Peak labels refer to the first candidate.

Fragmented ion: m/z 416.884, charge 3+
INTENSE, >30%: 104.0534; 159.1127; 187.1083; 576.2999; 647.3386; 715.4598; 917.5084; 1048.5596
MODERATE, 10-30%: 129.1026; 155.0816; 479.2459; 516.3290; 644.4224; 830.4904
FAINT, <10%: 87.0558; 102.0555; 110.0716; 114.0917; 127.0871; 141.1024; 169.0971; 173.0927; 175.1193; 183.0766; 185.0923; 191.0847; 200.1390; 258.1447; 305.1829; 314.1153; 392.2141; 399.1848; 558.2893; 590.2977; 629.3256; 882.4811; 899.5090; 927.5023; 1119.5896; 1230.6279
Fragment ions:
y1 +R 175.1193
y4 +VKN 516.3290
y5 +K 644.4224
y6 +A 715.4598
y7 +D 830.4904
y8 +S 917.5084
y9 +M 1048.5596
y10 +A 1119.5896
y8-H2O 899.5090
b2-H2O 183.0766
b3-H2O 314.1153
a1 102.0555
a2 173.0927
int. AK 200.1390
Imm-N 87.0558
Imm-M 104.0534
Proposed sequence: EAMSDAKVKNR - 0.99
Modifications: none | Formula: C50H89N17O18S | Explained intensity: 44% | Bonds covered: 8 of 10 | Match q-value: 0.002 | Taxon: Homo sapiens

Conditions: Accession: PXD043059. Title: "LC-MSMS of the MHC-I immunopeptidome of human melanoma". Derived from Homo sapiens. Recorded for this sample: extract: MHC class I immunoprecipitated peptides. These peptides were analyzed without prior protease digestion. Run on orbitrap.